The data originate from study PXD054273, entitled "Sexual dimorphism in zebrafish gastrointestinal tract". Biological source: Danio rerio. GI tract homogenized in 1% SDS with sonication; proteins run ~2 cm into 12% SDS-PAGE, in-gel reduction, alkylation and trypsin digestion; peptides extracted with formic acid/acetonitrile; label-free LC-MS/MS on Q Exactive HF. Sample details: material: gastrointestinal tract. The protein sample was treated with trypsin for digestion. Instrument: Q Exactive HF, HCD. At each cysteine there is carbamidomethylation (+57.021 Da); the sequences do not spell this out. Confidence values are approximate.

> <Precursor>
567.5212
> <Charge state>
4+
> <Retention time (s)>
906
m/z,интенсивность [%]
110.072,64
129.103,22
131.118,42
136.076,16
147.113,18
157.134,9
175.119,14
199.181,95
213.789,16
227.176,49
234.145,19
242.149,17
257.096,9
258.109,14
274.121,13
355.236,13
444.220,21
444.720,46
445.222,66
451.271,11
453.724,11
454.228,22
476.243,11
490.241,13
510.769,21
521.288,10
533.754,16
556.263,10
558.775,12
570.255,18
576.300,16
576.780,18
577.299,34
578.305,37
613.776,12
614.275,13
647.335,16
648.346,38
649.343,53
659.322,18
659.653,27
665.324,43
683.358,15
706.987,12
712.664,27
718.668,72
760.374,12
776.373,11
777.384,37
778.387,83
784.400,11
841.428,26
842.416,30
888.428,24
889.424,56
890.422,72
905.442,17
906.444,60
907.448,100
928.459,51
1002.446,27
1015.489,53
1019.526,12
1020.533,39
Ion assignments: 175.119 is y1 +R, 451.271 is y3 +YL, 683.358 is y5 +TM, 784.400 is y6 +T, 841.428 is y7 +G, 928.459 is y8 +S, 1015.489 is y9 +S, 576.780 is y10(2+) +H, 665.324 is y18(3+), 718.668 is y19(3+) +C, 274.121 is b2 +LC, 110.072 is imm(H), 136.076 is imm(Y)
Candidate peptides:
  LCGNTRPSTQHSSGTTMYLR - 0.99
Formula: C92H151N31O32S2 | Calculated mass: 2266.0583 Da | Precursor error: -1.1 ppm | Explained intensity: 22% | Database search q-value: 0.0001 | Protein: Cubilin (cubn, A0A8M9PME6) | Location: 2307-2326 | Neutral mass: 2266.056 Da